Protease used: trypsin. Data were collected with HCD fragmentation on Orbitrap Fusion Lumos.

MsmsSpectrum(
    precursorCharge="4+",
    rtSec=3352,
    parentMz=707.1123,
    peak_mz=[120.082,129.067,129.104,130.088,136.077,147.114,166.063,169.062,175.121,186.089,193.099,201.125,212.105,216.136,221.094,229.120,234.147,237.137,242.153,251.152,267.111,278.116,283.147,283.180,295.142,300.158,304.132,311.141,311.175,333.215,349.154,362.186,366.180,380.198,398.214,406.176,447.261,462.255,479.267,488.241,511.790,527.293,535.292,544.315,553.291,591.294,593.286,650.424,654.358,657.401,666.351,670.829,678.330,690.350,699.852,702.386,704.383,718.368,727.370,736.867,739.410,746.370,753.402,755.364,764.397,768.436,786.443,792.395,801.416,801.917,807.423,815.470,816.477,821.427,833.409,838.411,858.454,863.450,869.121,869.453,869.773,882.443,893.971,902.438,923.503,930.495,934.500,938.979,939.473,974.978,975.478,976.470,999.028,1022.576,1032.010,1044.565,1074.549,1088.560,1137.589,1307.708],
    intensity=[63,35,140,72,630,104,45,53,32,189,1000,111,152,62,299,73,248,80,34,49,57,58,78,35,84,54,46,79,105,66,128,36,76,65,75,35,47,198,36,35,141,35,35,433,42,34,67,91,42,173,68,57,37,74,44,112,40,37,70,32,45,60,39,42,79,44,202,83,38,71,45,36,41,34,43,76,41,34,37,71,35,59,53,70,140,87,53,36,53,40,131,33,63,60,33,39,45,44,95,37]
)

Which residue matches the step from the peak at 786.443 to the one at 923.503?
The separation is 137.060, consistent with histidine (H) at residue mass 137.059.

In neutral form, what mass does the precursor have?
Computed: 2824.420 Da. Method: (m/z − 1.00728) × 4.

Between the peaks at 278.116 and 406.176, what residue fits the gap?
Taking the difference yields 128.060, in agreement with glutamine (Q), residue mass 128.059.

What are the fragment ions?
147.11: y1 +K | 234.15: y2 +S | 333.22: y3 +V | 447.26: y4 +N | 544.32: y5 +P | 657.40: y6 +L | 786.44: y7 +E | 923.50: y8 +H | 462.26: y8++ | 1022.58: y9 +V | 511.79: y9++ | 1307.71: y12 +GID | 654.36: y12++ | 739.41: y14++ +GL | 930.50: y18++ | 999.03: y19++ +H | 666.35: y19+++ | 807.42: y22+++ +YFL | 869.12: y24+++ +GQ | 221.09: b2 +GY | 278.12: b3 +G | 406.18: b4 +Q | 902.44: b17++ | 129.10: y1-H2O | 130.09: y1-NH3 | 216.14: y2-H2O | 527.29: y5-NH3 | 768.44: y7-H2O | 702.39: y13-NH3++ | 193.10: a2 | 186.09: internal-GQ | 201.13: internal-ID-CO | 212.11: internal-PN | 229.12: internal-ID | 237.14: internal-VH | 251.15: internal-LH | 267.11: internal-HE | 283.15: internal-YF-CO | 311.14: internal-YF | 311.18: internal-PNV | 349.15: internal-YGQ | 362.19: internal-HEL-H2O | 366.18: internal-VHE | 380.20: internal-HEL | 479.27: internal-VHEL | 120.08: Imm-F | 136.08: Imm-Y | 869.45: y24+++ isotope

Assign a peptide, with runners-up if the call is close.
GYGQYFLHSTGHGLGIDVHELPNVSK
Confidence in the match: very strong, 99%

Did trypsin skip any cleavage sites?
None present.